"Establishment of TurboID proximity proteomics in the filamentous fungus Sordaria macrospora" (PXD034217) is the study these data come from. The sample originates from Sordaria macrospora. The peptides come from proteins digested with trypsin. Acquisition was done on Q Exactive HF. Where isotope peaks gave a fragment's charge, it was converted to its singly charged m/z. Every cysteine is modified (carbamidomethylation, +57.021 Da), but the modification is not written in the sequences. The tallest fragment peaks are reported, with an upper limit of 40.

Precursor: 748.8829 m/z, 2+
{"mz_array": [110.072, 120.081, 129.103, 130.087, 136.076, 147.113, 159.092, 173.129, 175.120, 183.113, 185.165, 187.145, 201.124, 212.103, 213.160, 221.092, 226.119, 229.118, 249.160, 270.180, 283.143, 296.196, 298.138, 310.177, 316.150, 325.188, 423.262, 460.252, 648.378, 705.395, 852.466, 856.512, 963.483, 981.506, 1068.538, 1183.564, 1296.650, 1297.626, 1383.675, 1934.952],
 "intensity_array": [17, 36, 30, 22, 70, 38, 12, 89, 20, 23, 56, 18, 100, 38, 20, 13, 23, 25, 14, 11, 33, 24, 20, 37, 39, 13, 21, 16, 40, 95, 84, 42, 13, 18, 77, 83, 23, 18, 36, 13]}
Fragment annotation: [(147.11, "y1"), (310.18, "y2"), (423.26, "y3"), (648.38, "y5"), (705.40, "y6"), (852.47, "y7"), (981.51, "y8"), (1068.54, "y9"), (1183.56, "y10"), (1296.65, "y11"), (1383.68, "y12"), (201.12, "b2"), (129.10, "y1-18"), (130.09, "y1-17"), (183.11, "b2-18"), (296.20, "b3-18"), (173.13, "a2"), (226.12, "internal-PQ"), (229.12, "internal-LD"), (283.14, "internal-GPQ"), (298.14, "internal-SLD-18"), (316.15, "internal-SLD"), (120.08, "Imm-F"), (136.08, "Imm-Y")]
Call: ISLDSEFGPQLYK
Estimated probability: 0.99
PTMs: none
Monoisotopic mass: 1495.7559 Da
Mass error: -3.1 ppm
Intensity explained: 77%
Backbone bonds with an ion: 11 of 12
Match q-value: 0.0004
Taxon: Sordaria macrospora
Measured neutral mass: 1495.751 Da
Peptide ends: one end was not made by the enzyme